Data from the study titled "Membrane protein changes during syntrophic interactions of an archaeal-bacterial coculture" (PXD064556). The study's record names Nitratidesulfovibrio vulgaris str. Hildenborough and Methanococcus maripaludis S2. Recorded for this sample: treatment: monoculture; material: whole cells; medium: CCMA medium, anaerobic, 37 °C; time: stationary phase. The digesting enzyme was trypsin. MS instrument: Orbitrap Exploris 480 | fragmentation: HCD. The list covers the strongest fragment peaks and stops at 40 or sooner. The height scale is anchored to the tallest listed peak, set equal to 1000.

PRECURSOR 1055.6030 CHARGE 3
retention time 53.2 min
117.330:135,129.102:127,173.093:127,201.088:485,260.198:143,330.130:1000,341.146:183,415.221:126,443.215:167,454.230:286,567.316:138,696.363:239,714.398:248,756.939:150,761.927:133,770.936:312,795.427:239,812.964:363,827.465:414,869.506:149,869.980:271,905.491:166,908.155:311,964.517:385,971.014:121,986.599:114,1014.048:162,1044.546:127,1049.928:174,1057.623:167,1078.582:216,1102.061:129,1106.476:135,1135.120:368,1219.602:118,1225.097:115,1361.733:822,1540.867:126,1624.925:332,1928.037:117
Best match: RLSEELVKELTELPVEELAEKVIAGEIK, probability 60%
Neutral mass: 3163.787 Da
Assignments:
* 129.102 = y1-H2O
* 260.198 = y2
* 443.215 = int(EELA)
* 714.398 = b12++
* 761.927 = b13-H2O++
* 770.936 = b13++
* 812.964 = y15++
* 827.465 = b7
* 869.506 = y16++
* 986.599 = y9
* 1049.928 = precursor-NH3+++
* 1057.623 = y10
* 1540.867 = b13
* 1624.925 = y15